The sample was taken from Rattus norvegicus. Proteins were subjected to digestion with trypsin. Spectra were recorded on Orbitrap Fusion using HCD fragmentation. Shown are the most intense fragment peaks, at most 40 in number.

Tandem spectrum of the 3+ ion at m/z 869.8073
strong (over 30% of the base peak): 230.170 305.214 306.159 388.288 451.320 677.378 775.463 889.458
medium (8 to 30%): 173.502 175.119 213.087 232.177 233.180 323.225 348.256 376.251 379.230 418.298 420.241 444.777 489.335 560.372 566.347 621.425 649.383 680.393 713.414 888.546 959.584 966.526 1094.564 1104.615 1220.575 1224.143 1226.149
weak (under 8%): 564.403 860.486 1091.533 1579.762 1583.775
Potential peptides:
#1 [Acetyl]-SDK[TMTpro]PDMAEIEK[TMTpro]FDK[TMTpro] - 99%
Modifications: acetylation on the N-terminus, a TMTpro tag on K3, a TMTpro tag on K11 and a TMTpro tag on K14; Molecular formula: C97[13C]21H190N20[15N]6O36S; Theoretical neutral mass: 2606.4083 Da; Precursor error: -3.2 ppm; Share of listed intensity explained: 39%; Bonds covered: 7 of 13; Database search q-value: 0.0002; Taxon: Rattus norvegicus; Neutral mass: 2606.400 Da
Annotated peaks: 305.214 = intact tag, 451.320 = y1, 566.347 = y2, 649.383 = a3, 677.378 = b3, 713.414 = y3, 889.458 = b5, 1091.533 = b7, 1220.575 = b8